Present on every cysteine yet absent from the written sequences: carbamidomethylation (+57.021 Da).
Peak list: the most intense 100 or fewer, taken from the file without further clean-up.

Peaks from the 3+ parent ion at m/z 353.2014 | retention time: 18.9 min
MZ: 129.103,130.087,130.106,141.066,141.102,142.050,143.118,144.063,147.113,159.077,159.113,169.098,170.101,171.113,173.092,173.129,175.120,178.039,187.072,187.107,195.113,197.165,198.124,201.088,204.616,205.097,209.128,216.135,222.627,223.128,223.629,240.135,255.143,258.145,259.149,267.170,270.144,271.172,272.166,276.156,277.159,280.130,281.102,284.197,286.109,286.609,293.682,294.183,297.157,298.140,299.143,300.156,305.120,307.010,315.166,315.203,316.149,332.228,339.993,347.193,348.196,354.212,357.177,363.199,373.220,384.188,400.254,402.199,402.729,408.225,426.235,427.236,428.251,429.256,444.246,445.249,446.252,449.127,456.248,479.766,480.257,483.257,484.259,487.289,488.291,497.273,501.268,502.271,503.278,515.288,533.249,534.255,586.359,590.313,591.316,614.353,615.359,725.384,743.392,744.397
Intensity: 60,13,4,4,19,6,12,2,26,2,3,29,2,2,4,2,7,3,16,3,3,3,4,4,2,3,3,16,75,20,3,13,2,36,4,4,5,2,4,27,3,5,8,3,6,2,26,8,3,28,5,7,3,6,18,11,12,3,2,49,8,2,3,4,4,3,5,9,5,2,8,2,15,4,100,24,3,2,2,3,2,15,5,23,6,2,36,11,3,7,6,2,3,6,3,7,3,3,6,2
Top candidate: VSKQ[+0.9840]GLPAEK 99%
Theoretical neutral mass: 1056.5815 Da | Precursor mass error: +0.8 ppm | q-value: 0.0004 | Source protein: Gap junction alpha-8 protein (GJA8, P48165) | Protein's organism: Homo sapiens | Observed mass: 1056.582 Da | Residues whose order the peaks leave open: none
Fragment assignments:
y1 +K 147.11
y2 +E 276.16
y3 +A 347.19
y7 743.39
y9++ +SK 479.77
b2 +VS 187.11
b3 +K 315.20
b4 +Q[+0.9840] 444.25
b4++ 222.63
b5 +G 501.27
b6 +L 614.35
b9++ +PAE 456.25
y1-H2O 129.10
y1-NH3 130.09
y2-H2O 258.15
y7-H2O 725.38
y7-H2O++ 363.20
b2-H2O 169.10
b4-H2O 426.24
b5-H2O 483.26
a2 159.11
a6 586.36
internal-GL-CO 143.12
internal-Q[+0.9840]G-CO 159.08
internal-GL 171.11
internal-AE-CO 173.09
internal-Q[+0.9840]G 187.07
internal-SK-H2O 198.12
internal-AE 201.09
internal-SK 216.14
internal-PAE-H2O 280.13
internal-PAE 298.14
internal-Q[+0.9840]GL 300.16
internal-KQ[+0.9840]G 315.17
internal-SKQ[+0.9840]G 402.20
internal-KQ[+0.9840]GL 428.25
y1-H2O isotope 130.11
b2-H2O isotope 170.10
b4++ isotope 223.13
b4++ 2nd isotope 223.63
y2-H2O isotope 259.15
y2 isotope 277.16
internal-PAE isotope 299.14
y3 isotope 348.20
b4-H2O isotope 427.24
internal-KQ[+0.9840]GL isotope 429.26
b4 isotope 445.25
b4 2nd isotope 446.25
b5-H2O isotope 484.26
b5 isotope 502.27
b5 2nd isotope 503.28
b6 isotope 615.36
y7 isotope 744.40

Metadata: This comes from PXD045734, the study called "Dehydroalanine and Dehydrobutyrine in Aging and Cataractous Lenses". Species: Homo sapiens. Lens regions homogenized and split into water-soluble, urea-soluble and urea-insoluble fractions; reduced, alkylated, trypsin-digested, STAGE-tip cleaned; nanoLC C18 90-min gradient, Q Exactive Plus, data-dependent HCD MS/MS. Conditions of this sample: material: lens fiber cells; extract: urea-insoluble fraction. enzyme=trypsin. Ion dissociation was performed by HCD.